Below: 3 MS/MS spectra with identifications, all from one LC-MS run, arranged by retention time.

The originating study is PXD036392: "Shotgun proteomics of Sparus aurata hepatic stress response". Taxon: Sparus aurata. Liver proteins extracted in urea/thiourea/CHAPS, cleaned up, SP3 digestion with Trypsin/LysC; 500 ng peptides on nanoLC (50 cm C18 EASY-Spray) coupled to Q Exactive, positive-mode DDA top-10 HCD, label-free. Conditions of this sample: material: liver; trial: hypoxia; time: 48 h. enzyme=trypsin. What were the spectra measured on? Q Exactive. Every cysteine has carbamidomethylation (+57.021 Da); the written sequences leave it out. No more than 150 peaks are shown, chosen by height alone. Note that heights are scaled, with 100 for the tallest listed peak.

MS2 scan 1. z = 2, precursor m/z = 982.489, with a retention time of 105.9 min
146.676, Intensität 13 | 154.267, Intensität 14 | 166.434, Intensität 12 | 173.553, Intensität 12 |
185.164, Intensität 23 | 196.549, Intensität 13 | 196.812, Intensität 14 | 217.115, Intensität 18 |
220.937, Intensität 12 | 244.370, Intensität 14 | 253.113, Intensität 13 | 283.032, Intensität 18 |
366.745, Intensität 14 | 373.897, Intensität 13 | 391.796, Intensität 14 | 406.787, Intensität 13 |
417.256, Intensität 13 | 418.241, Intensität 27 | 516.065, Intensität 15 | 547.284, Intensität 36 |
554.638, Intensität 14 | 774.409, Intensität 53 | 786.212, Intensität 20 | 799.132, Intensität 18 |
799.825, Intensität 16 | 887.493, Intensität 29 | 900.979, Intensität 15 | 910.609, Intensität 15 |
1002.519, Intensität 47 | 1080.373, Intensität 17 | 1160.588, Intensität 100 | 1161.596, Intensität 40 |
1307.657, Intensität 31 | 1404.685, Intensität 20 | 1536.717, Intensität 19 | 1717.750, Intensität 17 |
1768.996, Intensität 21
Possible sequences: {"LVSQDNFGTDLGAVEAATR": "strong, 90%"}
Elemental formula: C83H134N24O31 | Calculated monoisotopic mass: 1962.9647 Da | Explained intensity: 50%
Explained peaks: 185.164 -> a2, 418.241 -> y4, 547.284 -> y5, 774.409 -> y8, 887.493 -> y9, 1002.519 -> y10, 1160.588 -> y12, 1161.596 -> y12 isotope, 1307.657 -> y13, 1536.717 -> y15

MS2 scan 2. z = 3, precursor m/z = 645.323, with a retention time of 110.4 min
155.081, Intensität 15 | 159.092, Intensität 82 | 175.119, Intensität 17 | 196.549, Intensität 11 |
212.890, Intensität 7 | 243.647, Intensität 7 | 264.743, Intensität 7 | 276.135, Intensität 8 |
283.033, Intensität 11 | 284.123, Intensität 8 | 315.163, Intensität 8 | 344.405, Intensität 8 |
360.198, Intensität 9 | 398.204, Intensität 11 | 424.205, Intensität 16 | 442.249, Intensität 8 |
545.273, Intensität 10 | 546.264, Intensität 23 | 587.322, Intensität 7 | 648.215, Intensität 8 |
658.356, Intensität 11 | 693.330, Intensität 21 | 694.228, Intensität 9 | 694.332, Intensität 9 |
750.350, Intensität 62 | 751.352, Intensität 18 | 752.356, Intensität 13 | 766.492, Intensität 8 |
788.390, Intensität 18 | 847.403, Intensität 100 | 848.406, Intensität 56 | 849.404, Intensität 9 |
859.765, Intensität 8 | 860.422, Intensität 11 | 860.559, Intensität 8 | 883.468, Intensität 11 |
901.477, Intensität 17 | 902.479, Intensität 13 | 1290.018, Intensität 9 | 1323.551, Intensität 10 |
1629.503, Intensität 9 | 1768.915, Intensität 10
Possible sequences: {"KDPATGAFLWPGFGENAR": "strong, 90%"}
Elemental formula: C89H128N24O25 | Calculated monoisotopic mass: 1932.9482 Da | Explained intensity: 76%
Explained peaks: 155.081 -> int. PG, 159.092 -> imm. W, 175.119 -> y1, 276.135 -> int. GAF, 284.123 -> int. DPA, 360.198 -> y3, 398.204 -> int. PATGA, 424.205 -> y8++, 545.273 -> int. PATGAF, 546.264 -> y5, 693.330 -> y6, 694.332 -> y6 isotope, 750.350 -> y7, 751.352 -> y7 isotope, 752.356 -> y7 2nd isotope, 788.390 -> b8, 847.403 -> y8, 848.406 -> y8 isotope, 849.404 -> y8 2nd isotope, 883.468 -> b9-H2O, 901.477 -> b9, 902.479 -> b9 isotope

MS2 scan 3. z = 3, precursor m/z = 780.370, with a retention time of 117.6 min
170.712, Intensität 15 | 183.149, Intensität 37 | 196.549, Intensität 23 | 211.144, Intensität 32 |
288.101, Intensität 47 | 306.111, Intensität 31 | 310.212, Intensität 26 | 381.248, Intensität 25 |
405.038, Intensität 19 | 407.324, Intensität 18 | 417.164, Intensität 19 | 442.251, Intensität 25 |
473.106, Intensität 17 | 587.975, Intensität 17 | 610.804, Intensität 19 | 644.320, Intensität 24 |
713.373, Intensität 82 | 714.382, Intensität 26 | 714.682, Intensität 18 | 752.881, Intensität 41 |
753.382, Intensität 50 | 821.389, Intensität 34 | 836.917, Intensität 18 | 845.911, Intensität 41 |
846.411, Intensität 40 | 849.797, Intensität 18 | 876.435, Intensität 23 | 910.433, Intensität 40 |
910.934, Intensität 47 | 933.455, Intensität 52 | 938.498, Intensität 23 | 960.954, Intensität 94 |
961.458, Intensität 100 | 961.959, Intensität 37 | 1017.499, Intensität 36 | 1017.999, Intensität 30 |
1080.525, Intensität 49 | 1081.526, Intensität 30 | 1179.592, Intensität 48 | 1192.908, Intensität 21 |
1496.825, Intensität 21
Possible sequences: {"SSMLTEADLQYYVSQYRER": "strong, 90%"}
Elemental formula: C101H155N27O35S | Calculated monoisotopic mass: 2338.0900 Da | Explained intensity: 50%
Explained peaks: 288.101 -> b3-H2O, 306.111 -> b3, 417.164 -> int. TEAD, 442.251 -> y3-H2O, 752.881 -> y11++, 753.382 -> y11++ isotope, 821.389 -> y6-NH3, 845.911 -> y13++, 846.411 -> y13++ isotope, 910.433 -> y14++, 910.934 -> y14++ isotope, 960.954 -> y15++, 961.458 -> y15++ isotope, 961.959 -> y15++ 2nd isotope, 1017.499 -> y16++, 1017.999 -> y16++ isotope